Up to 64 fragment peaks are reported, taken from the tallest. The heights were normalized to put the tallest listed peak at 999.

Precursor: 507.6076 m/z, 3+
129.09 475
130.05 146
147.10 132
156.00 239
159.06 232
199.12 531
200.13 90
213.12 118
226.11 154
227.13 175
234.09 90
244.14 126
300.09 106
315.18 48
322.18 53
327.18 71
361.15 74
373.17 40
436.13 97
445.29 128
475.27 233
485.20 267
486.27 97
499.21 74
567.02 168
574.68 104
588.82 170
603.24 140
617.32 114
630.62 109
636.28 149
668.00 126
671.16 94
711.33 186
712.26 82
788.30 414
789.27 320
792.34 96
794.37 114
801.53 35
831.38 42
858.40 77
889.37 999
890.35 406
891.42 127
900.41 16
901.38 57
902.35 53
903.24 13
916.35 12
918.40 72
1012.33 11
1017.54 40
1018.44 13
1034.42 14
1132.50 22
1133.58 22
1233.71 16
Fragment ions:
* 322.18 = y2 +FR
* 436.13 = y3 +N
* 636.28 = y5 +TV
* 792.34 = y7 +GV
* 889.37 = y8 +P
* 445.29 = y8++
* 1017.54 = y9 +K
* 1132.50 = y10 +D
* 567.02 = y10++
* 1233.71 = y11 +T
* 617.32 = y11++
* 668.00 = y12++ +T
* 159.06 = a2
* 361.15 = a4
* 485.20 = b10-NH3++ or b10-H2O++
* 711.33 = y13++ or b7-H2O
* 890.35 = y8 isotope
* 1018.44 = y9 isotope
Likeliest peptide: VSTTDKPGVTVNFR, 99%
Modifications: none
Share of listed intensity explained: 39%
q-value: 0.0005
Order not shown by the fragments: V1-S2, G8-V9, T10-V11, F13-R14

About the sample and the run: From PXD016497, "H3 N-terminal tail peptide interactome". The sample was prepared from Xenopus laevis. Sample details: material: egg extract; extract: biotinylated H3.3 N-terminal tail peptide pull-down, streptavidin beads. The peptides come from proteins digested with trypsin. The instrument was Orbitrap Fusion, and the fragmentation method was HCD. Fragment m/z values are accurate only to about 0.5.